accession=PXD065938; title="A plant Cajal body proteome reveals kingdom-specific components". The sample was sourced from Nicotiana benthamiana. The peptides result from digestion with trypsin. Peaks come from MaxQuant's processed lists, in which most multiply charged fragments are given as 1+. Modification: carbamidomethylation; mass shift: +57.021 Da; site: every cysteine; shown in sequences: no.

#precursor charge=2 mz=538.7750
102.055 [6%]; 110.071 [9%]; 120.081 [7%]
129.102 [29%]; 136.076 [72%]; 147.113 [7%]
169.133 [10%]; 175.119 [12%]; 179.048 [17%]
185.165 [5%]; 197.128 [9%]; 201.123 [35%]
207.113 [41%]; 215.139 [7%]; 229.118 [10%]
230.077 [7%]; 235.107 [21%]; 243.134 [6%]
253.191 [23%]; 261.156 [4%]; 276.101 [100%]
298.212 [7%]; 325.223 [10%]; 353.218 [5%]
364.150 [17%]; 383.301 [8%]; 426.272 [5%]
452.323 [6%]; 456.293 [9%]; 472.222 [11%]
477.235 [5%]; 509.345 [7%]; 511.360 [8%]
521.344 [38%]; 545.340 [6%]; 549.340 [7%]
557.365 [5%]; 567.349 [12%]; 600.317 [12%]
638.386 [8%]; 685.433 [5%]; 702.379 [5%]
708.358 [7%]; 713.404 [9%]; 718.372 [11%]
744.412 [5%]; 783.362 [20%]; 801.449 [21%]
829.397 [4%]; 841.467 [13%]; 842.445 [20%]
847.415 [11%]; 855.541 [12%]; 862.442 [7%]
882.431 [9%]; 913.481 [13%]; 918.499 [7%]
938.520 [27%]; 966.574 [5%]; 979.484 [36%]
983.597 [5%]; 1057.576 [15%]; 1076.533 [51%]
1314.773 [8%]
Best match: YAELKPVPC
P(correct): 99%
Elemental formula: C49H77N11O14S
Monoisotopic mass: 1075.5372 Da
Mass error: -1.6 ppm
Intensity explained: 40%
Bonds covered: 8 of 8
Neutral mass: 1075.535 Da
Cleavage: one end was not made by the enzyme
Order taken from the database: none
Explained peaks: 276.10 y2+, 136.08 imm(Y), 207.11 a2+, 235.11 b2+, 801.45 b7+, 842.45 y7+, 364.15 b3+, 179.05 y1+, 913.48 y8+, 600.32 y5+, 472.22 y4+, 325.22 internal-KPV, 713.40 y6+, 102.06 imm(E), 477.24 b4+, 702.38 b6+